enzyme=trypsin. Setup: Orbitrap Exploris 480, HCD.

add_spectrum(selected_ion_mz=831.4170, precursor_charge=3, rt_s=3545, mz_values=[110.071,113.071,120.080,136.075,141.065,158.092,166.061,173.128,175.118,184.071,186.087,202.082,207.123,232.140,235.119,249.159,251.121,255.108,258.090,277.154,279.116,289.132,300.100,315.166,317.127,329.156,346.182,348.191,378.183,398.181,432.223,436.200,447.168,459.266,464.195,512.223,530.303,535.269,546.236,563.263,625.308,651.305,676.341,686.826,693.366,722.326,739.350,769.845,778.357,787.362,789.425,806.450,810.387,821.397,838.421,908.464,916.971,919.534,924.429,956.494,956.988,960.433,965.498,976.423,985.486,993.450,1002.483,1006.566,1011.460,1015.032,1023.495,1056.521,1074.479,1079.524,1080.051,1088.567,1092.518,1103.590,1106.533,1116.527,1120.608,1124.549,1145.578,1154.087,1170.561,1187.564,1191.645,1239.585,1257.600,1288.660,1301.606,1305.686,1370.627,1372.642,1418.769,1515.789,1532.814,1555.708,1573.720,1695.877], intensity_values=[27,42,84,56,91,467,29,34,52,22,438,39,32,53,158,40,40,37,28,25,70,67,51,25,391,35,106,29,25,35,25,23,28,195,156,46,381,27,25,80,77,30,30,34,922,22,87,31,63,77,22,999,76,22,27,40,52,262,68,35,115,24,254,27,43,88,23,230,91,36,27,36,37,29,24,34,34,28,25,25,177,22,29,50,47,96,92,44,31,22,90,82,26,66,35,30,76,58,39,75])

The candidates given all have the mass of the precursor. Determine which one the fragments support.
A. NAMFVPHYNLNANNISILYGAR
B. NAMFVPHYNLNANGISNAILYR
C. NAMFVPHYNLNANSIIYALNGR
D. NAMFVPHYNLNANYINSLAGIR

NAMFVPHYNLNANSIIYALNGR, option C.

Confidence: very strong, 99%
Annotation:
110.071: imm. H
120.080: imm. F
136.075: imm. Y
158.092: a2
175.118: y1
184.071: int(NS-H2O)
186.087: b2
202.082: int(NS)
207.123: int(PH-CO)
232.140: y2
235.119: int(PH)
249.159: int(IY-CO)
251.121: int(MF-CO)
277.154: int(IY)
279.116: int(MF)
289.132: a3
300.100: b3-NH3
315.166: int(NSI)
317.127: b3
329.156: y3-NH3
346.182: y3
348.191: int(IYA)
378.183: int(MFV)
398.181: int(PHY)
436.200: a4
447.168: b4-NH3
459.266: y4
464.195: b4
512.223: int(PHYN)
530.303: y5
535.269: a5
546.236: b5-NH3
563.263: b5
625.308: int(PHYNL)
651.305: b11(2+)
676.341: y6-NH3
686.826: b12(2+)
693.366: y6
739.350: int(PHYNLN)
778.357: b14-H2O(2+)
787.362: b14(2+)
789.425: y7-NH3
806.450: y7
908.464: y16-NH3(2+)
916.971: y16(2+)
919.534: y8
956.494: y17-H2O(2+)
956.988: y17-NH3(2+)
960.433: b8
965.498: y17(2+)
1006.566: y9
1015.032: y18(2+)
1074.479: b9
1080.051: y19-NH3(2+)
1088.567: y19(2+)
1103.590: y10-NH3
1120.608: y10
1145.578: y20-NH3(2+)
1154.087: y20(2+)
1187.564: b10
1191.645: y11
1288.660: y12-NH3
1301.606: b11
1305.686: y12
1372.642: b12
1418.769: y13
1515.789: y14-NH3
1532.814: y14
1555.708: b14-H2O
1573.720: b14
1695.877: y15